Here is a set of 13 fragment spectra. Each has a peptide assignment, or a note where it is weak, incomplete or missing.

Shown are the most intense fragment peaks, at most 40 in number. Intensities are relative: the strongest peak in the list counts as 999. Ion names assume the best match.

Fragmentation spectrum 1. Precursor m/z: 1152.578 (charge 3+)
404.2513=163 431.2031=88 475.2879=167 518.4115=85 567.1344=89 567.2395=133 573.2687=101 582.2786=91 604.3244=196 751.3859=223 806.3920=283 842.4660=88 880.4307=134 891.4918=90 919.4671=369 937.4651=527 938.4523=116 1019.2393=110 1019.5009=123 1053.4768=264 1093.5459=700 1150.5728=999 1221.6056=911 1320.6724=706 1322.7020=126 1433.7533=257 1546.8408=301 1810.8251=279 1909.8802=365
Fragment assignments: 404.2513 is y4+ | 475.2879 is y5+ +A | 604.3244 is y6+ +E | 751.3859 is y7+ +F | 880.4307 is y8+ +E | 937.4651 is y9+ +G | 1093.5459 is y11+ +GV | 1150.5728 is y12+ +G | 1221.6056 is y13+ +A | 1320.6724 is y14+ +V | 1433.7533 is y15+ +I | 1546.8408 is y16+ +L | 806.3920 is b6+ | 919.4671 is b7+ +I | 1810.8251 is b16+ | 1909.8802 is b17+ +V | 1019.5009 is y10-NH3+ | 431.2031 is int. K[Carbamidomethyl]NM
Peptide: DFIK[Carbamidomethyl]NMITGTSQADC[Carbamidomethyl]AVLIVAGGVGEFEAGISK
Confidence: doubtful, 25%
Measured neutral mass: 3454.712 Da

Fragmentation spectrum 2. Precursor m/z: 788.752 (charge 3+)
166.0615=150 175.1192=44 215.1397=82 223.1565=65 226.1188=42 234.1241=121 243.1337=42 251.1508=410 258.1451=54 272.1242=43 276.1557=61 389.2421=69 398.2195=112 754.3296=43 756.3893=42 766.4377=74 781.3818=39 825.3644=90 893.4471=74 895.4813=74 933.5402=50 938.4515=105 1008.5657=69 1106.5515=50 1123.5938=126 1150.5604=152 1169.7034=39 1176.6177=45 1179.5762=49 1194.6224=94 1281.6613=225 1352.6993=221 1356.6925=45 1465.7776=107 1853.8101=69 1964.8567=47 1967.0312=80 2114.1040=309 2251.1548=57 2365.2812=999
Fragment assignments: 276.1557 is y2+ +EK | 389.2421 is y3+ +L | 766.4377 is y6+ +TYL | 895.4813 is y7+ +E | 1008.5657 is y8+ +I | 1123.5938 is y9+ +D | 1194.6224 is y10+ +A | 1281.6613 is y11+ +S | 1352.6993 is y12+ +A | 1465.7776 is y13+ +L | 1967.0312 is y18+ | 2114.1040 is y19+ +F | 2251.1548 is y20+ +H | 251.1508 is b2+ +IH | 398.2195 is b3+ +F | 1356.6925 is b13+ | 258.1451 is y2-H2O+ | 1106.5515 is y9-NH3+ | 1176.6177 is y10-H2O+ | 223.1565 is a2+ | 215.1397 is int. IE-CO | 243.1337 is int. IE
Peptide: IHFGTTGK[Carbamidomethyl]LASADIETYLLEK
Confidence: leaning, 70%
Measured neutral mass: 2363.234 Da

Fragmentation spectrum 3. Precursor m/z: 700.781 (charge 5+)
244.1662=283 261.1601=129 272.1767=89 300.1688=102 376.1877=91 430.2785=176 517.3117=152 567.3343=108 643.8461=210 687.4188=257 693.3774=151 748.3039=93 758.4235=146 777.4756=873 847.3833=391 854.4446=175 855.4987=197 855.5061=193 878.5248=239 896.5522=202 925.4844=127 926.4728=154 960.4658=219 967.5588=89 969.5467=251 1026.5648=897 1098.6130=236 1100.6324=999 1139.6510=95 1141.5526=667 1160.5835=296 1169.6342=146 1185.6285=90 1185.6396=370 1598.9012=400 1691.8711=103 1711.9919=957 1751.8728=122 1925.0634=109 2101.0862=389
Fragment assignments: 430.2785 is y4+ | 567.3343 is y5+ +H | 777.4756 is y7+ +PL | 878.5248 is y8+ +T | 1098.6130 is y10+ +GY | 1185.6396 is y11+ +S | 643.8461 is y12++ +T | 1598.9012 is b15+ | 1711.9919 is b16+ +L | 300.1688 is y3-NH3+
Peptide: LGKPDIVQQLLQHGALPDSTTTSGYTPLHLAAR at M+1
Confidence: fairly confident, 90%
Chemical formula: C155H252N44O48; Taxon: Danio rerio; Measured neutral mass: 3498.869 Da (M+1 peak)

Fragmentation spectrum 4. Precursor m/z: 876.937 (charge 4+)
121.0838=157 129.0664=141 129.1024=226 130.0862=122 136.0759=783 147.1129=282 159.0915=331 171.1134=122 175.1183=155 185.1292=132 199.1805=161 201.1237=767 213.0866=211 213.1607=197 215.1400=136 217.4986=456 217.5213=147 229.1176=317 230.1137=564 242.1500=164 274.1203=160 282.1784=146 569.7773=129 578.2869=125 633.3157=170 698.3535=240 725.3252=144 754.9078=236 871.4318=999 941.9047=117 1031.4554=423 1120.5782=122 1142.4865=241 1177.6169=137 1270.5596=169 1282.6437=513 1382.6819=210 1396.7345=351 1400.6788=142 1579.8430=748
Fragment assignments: 147.1129 is y1+ +K | 871.4318 is y7+ | 1031.4554 is y8+ +C[Carbamidomethyl] | 1400.6788 is y11+ +LQQ | 229.1176 is b2+ +DL | 1282.6437 is b11+ | 754.9078 is b13++ +LI | 1579.8430 is b14+ +A | 129.1024 is y1-H2O+ | 130.0862 is y1-NH3+ | 1142.4865 is y9-NH3+ | 1270.5596 is y10-NH3+ | 633.3157 is b11-NH3++ | 201.1237 is a2+ | 171.1134 is int. LG | 185.1292 is int. IA | 213.1607 is int. LV | 242.1500 is int. LQ | 725.3252 is int. PFDEHV | 136.0759 is immonium Y
Peptide: DLGEEHFK[Carbamidomethyl]GLVLIAFSQYLQQC[Carbamidomethyl]PFDEHVK
Confidence: doubtful, 25%
Alternatives: DLGEEH[Carbamidomethyl]FKGLVLIAFSQYLQQC[Carbamidomethyl]PFDEHVK (doubtful, 5%)
The doubt is over which residue is modified.
Measured neutral mass: 3503.719 Da

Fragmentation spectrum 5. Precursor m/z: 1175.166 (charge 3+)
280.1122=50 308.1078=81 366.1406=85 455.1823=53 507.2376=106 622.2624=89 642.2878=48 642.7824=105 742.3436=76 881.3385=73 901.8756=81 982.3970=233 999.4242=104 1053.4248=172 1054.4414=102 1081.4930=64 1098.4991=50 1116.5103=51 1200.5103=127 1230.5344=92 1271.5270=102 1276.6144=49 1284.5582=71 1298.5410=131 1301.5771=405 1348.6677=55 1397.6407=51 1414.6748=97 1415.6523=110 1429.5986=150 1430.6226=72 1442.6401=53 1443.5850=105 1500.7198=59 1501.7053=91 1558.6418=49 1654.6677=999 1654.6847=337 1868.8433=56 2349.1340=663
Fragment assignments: 507.2376 is y4+ | 622.2624 is y5+ +D | 881.3385 is y8+ +GSD | 982.3970 is y9+ +T | 1053.4248 is y10+ +A | 1200.5103 is y11+ +F | 1271.5270 is y12+ +A | 1443.5850 is y14+ +GN[Deamidated] | 901.8756 is y17++ +FPN[Deamidated] | 1116.5103 is b10+ | 1230.5344 is b11+ +N | 1301.5771 is b12+ +A | 1414.6748 is b13+ +I | 1868.8433 is b16+ +C[Carbamidomethyl]FF | 1098.4991 is b10-H2O+ | 1284.5582 is b12-NH3+ | 642.2878 is b12-H2O++ | 642.7824 is b12-NH3++ | 1397.6407 is b13-NH3+ | 1442.6401 is b27-H2O++
Peptide: QTFTGHESDINAIC[Carbamidomethyl]FFPN[Deamidated]GN[Deamidated]AFATGSDDATC[Carbamidomethyl]R
Confidence: doubtful, 25%
Alternatives: QTFTGHESDINAIC[Carbamidomethyl]FFPNGN[Deamidated]AFATGSDDATC[Carbamidomethyl]R at M+1 (doubtful, 25%); QTFTGHESDINAIC[Carbamidomethyl]FFPN[Deamidated]GNAFATGSDDATC[Carbamidomethyl]R at M+1 (doubtful, 5%)
The 1 Da shift has two readings: isotope or deamidation.
Measured neutral mass: 3522.476 Da

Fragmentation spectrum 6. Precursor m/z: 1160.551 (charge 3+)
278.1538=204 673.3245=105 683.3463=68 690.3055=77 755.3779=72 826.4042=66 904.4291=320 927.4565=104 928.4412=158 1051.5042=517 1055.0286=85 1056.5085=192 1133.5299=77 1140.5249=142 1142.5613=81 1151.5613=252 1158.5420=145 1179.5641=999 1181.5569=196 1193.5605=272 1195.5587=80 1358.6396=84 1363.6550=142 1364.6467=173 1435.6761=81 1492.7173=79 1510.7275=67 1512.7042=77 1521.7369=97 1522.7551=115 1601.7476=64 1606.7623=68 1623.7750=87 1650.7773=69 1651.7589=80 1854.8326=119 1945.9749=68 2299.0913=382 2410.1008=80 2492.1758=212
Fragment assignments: 278.1538 is y2+ +MK | 755.3779 is y6+ | 826.4042 is y7+ +A | 927.4565 is y8+ +T | 1056.5085 is y9+ +E | 1193.5605 is y10+ +H | 1521.7369 is y14+ | 1650.7773 is y15+ +E | 1854.8326 is y17+ +GM[Oxidation] | 2299.0913 is y21+ | 690.3055 is b5+ | 904.4291 is b7+ +TL | 1051.5042 is b8+ +F | 1179.5641 is b9+ +Q | 1363.6550 is b11+ +PS | 1510.7275 is b12+ +F | 1623.7750 is b13+ +I | 2410.1008 is y22-NH3+ | 673.3245 is b11-H2O++ | 1492.7173 is b12-H2O+ | 1606.7623 is b13-NH3+ | 1151.5613 is a9+ | 1364.6467 is b11+ 13C
Peptide: FRC[Carbamidomethyl]PETLFQPSFIGM[Oxidation]ESAGIHETAYNSIMK at M+2
Confidence: confident, 98%
Chemical formula: C154H233N39O47S3; Measured neutral mass: 3478.631 Da (M+2 peak)

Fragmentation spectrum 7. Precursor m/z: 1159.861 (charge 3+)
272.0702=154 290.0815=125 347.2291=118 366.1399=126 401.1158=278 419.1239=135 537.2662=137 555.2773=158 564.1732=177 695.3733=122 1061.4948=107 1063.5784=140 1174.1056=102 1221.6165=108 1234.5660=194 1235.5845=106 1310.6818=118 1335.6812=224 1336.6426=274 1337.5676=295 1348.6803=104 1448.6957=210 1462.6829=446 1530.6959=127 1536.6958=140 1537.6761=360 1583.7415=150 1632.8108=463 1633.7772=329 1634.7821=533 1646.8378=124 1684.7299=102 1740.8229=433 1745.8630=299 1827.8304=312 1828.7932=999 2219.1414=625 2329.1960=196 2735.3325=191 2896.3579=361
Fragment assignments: 347.2291 is y3+ +ISK | 1063.5784 is y11+ | 1335.6812 is y15+ | 2219.1414 is y23+ | 1174.1056 is y24++ +Q | 1310.6818 is y26++ +C[Carbamidomethyl]L | 2735.3325 is y27+ +D | 290.0815 is b2+ +EC[Carbamidomethyl] | 419.1239 is b3+ +E | 2329.1960 is y24-H2O+ | 272.0702 is b2-H2O+ | 401.1158 is b3-H2O+ | 564.1732 is b4-H2O+
Peptide: EC[Carbamidomethyl]EYC[Carbamidomethyl]DC[Carbamidomethyl]LQGFQLTHSLGGGTGSGMGTLLISK at M+1
Confidence: fairly confident, 90%
Chemical formula: C145H230N40O51S4; Taxon: Danio rerio; Measured neutral mass: 3476.561 Da (M+1 peak)

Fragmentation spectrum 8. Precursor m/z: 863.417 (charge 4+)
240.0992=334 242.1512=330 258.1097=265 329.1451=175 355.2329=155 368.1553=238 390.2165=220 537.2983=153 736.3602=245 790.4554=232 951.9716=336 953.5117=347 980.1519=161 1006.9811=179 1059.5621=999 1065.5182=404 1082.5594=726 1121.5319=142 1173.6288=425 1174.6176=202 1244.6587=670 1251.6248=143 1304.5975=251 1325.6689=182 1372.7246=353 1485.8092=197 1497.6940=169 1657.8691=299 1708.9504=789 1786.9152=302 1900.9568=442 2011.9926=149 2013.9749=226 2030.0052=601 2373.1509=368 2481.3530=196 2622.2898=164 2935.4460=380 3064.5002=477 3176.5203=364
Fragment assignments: 1657.8691 is y14+ | 1786.9152 is y15+ +E | 1900.9568 is y16+ +N | 2030.0052 is y17+ +Q[Deamidated] | 2373.1509 is y20+ +DEV | 258.1097 is b2+ +EQ | 2011.9926 is y17-H2O+ | 1006.9811 is y17-NH3++ | 3176.5203 is y27-NH3+ | 240.0992 is b2-H2O+ | 368.1553 is b3-H2O+ | 329.1451 is int. QEA
Peptide: EQQEAIEHIDEVQ[Deamidated]NEIDRLNEQASEEILK
Confidence: doubtful, 20%
Alternatives: EQQEAIEHIDEVQN[Deamidated]EIDRLNEQASEEILK (doubtful, 20%); EQQEAIEHIDEVQNEIDRLNEQASEEILK at M+1 (doubtful, 5%)
Measured neutral mass: 3449.639 Da

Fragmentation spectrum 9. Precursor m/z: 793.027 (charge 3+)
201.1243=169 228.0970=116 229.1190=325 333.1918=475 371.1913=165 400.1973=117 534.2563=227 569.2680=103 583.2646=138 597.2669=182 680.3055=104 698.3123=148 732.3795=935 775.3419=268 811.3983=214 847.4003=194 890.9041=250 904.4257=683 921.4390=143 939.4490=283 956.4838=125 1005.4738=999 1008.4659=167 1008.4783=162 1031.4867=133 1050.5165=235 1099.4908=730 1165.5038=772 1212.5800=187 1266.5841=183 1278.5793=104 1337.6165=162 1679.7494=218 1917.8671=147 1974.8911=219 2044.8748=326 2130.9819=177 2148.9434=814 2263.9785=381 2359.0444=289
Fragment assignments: 333.1918 is y2+ +WK | 732.3795 is y6+ | 847.4003 is y7+ +N[Deamidated] | 904.4257 is y8+ +G | 1005.4738 is y9+ +T | 1165.5038 is y10+ +C[Carbamidomethyl] | 583.2646 is y10++ | 1278.5793 is y11+ +L | 1679.7494 is y14+ +LQC[Carbamidomethyl] | 890.9041 is y15++ +T | 1917.8671 is y16+ +H | 1974.8911 is y17+ +G | 2148.9434 is y19+ +SS | 2263.9785 is y20+ +D | 229.1190 is b2+ +ID | 597.2669 is b6+ | 698.3123 is b7+ +T | 811.3983 is b8+ +L | 939.4490 is b9+ +Q | 1099.4908 is b10+ +C[Carbamidomethyl] | 1212.5800 is b11+ +L | 2044.8748 is b19+ | 775.3419 is y13-NH3++ | 2130.9819 is y19-H2O+ | 680.3055 is b7-H2O+ | 921.4390 is b9-H2O+ | 201.1243 is a2+ | 569.2680 is a6+
Peptide: IDSSGHTLQC[Carbamidomethyl]LC[Carbamidomethyl]TGN[Deamidated]GRGEWK
Confidence: confident, 99%
Chemical formula: C97H153N31O35S2; Taxon: Danio rerio; Measured neutral mass: 2376.059 Da

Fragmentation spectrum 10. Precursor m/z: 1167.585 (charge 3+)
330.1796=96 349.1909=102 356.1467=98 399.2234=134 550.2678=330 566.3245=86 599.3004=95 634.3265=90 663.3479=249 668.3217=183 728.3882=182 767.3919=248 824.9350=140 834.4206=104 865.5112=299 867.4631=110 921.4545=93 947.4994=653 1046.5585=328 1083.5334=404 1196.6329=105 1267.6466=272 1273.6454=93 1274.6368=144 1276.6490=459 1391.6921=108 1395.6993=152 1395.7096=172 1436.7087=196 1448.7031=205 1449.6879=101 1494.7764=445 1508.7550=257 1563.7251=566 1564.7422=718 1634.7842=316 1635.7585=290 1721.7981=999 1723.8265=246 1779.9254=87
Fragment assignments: 349.1909 is y3+ +AMK | 550.2678 is y5+ +SN | 663.3479 is y6+ +I | 947.4994 is y9+ +GNI | 1046.5585 is y10+ +V | 1276.6490 is y12+ +TE | 1391.6921 is y13+ +D | 1448.7031 is y14+ +G | 1563.7251 is y15+ +N[Deamidated] | 1634.7842 is y16+ +A | 1721.7981 is y17+ +S | 330.1796 is b3+ +NSK | 728.3882 is b7+ | 1083.5334 is b10+ +PEE | 1196.6329 is b11+ +I | 1267.6466 is b12+ +A | 634.3265 is b12++ | 1395.7096 is b13+ +Q | 1494.7764 is b14+ +V | 1779.9254 is b17+ +ATI | 824.9350 is b16-H2O++ | 356.1467 is int. PEE | 399.2234 is int. PVTT | 668.3217 is int. PEEIAQ
Peptide: NSKPVTTPEEIAQVATISAN[Deamidated]GDTEVGNIISNAMK
Confidence: fairly confident, 90%
Chemical formula: C147H246N40O56S; Taxon: Danio rerio; Measured neutral mass: 3499.733 Da

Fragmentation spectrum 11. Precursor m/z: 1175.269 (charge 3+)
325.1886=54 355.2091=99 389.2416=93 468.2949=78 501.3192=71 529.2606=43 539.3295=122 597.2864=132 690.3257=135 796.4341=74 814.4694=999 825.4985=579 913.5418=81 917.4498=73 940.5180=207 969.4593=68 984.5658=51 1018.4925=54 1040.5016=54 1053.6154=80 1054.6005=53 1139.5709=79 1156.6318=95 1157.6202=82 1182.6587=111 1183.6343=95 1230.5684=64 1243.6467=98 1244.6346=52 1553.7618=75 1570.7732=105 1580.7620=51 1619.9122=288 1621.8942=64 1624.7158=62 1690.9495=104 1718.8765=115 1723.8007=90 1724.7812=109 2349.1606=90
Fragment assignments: 389.2416 is y3+ +LEK | 814.4694 is y7+ | 913.5418 is y8+ +V | 984.5658 is y9+ +A | 1156.6318 is y11+ +GD | 1243.6467 is y12+ +S | 529.2606 is b5+ | 1230.5684 is b12+ | 1570.7732 is b15+ +LNL | 1553.7618 is b15-NH3+ | 2349.1606 is b23-H2O+ | 325.1886 is int. NLP | 597.2864 is int. PAALED
Peptide: EATNLC[Carbamidomethyl]NGVLASLNLPAALEDLSGDAVPQSILEK at M+1
Confidence: leaning, 75%
Alternatives: EATNLC[Carbamidomethyl]NGVLASLN[Deamidated]LPAALEDLSGDAVPQSILEK (doubtful, 5%); EATNLC[Carbamidomethyl]N[Deamidated]GVLASLNLPAALEDLSGDAVPQSILEK (doubtful, 5%)
The 1 Da shift has two readings: isotope or deamidation.
Taxon: Danio rerio; Measured neutral mass: 3522.785 Da (M+1 peak)

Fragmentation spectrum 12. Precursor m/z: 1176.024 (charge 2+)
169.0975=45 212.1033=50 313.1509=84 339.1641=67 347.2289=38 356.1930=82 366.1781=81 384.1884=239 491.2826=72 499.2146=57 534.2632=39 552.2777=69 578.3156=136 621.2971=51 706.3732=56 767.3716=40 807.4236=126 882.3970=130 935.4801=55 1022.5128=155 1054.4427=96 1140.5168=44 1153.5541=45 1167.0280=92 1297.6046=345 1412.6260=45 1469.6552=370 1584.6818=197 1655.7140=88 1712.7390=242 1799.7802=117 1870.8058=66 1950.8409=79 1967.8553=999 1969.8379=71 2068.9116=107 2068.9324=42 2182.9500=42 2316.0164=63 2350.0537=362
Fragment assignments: 347.2289 is y3+ +TVK | 491.2826 is y5+ +GS | 578.3156 is y6+ +S | 706.3732 is y7+ +Q | 807.4236 is y8+ +T | 935.4801 is y9+ +Q | 1022.5128 is y10+ +S | 1153.5541 is y11+ +M | 1297.6046 is y13+ +GS | 1412.6260 is y14+ +D | 1469.6552 is y15+ +G | 1584.6818 is y16+ +N[Deamidated] | 1655.7140 is y17+ +A | 1712.7390 is y18+ +G | 1799.7802 is y19+ +S | 1870.8058 is y20+ +A | 1967.8553 is y21+ +P | 2068.9116 is y22+ +T | 2182.9500 is y23+ +N | 1140.5168 is y24++ +P | 169.0975 is b2+ +AP | 384.1884 is b4+ +NT | 552.2777 is b6+ +PA | 767.3716 is b9+ +SGA | 882.3970 is b10+ +N[Deamidated] | 1054.4427 is b12+ +GD | 1950.8409 is y21-NH3+ | 366.1781 is b4-H2O+ | 534.2632 is b6-H2O+ | 621.2971 is b7-H2O+ | 356.1930 is a4+ | 1167.0280 is precursor-H2O++ | 212.1033 is int. PN | 313.1509 is int. PNT | 499.2146 is int. PASGAN[Deamidated]
Peptide: APNTPASGAN[Deamidated]GDGSMSQTQSGSTVK
Confidence: confident, 99%
Chemical formula: C92H151N29O41S; Taxon: Achromobacter lyticus; Measured neutral mass: 2350.033 Da

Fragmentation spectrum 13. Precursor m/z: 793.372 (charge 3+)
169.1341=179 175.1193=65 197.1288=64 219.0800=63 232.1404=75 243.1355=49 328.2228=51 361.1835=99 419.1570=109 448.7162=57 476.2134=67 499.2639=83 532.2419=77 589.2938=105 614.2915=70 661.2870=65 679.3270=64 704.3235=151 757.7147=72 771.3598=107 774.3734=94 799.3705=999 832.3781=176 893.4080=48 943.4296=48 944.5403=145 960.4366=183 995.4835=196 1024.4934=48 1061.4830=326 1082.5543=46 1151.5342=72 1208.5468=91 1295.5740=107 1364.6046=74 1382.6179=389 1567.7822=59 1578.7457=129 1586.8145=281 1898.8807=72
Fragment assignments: 175.1193 is y1+ +R | 232.1404 is y2+ +G | 361.1835 is y3+ +E | 476.2134 is y4+ +D | 589.2938 is y5+ +L | 704.3235 is y6+ +D | 832.3781 is y7+ +Q | 960.4366 is y8+ +Q | 1061.4830 is y9+ +T | 1208.5468 is y10+ +F | 1295.5740 is y11+ +S | 1382.6179 is y12+ +S | 1578.7457 is y14+ +PV | 499.2639 is b5+ | 614.2915 is b6+ +D | 799.3705 is b8+ +GQ | 448.7162 is b9++ +P | 995.4835 is b10+ +V | 1364.6046 is y12-H2O+ | 1151.5342 is b12-H2O+ | 169.1341 is int. PV-CO | 197.1288 is int. PV
Peptide: RGGLDDGQPVSSFTQQDLDEGR at M+1
Confidence: confident, 99%
Chemical formula: C97H153N31O39; Taxon: Danio rerio; Measured neutral mass: 2377.094 Da (M+1 peak)

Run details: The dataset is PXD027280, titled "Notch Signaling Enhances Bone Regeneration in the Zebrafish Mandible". Source organism: Danio rerio. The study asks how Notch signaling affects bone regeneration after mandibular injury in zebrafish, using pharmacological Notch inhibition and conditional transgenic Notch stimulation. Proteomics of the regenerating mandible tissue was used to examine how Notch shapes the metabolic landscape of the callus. Protease for the digest: trypsin. Which instrument? Q Exactive HF. Note that fragments of known charge are reported as if singly charged.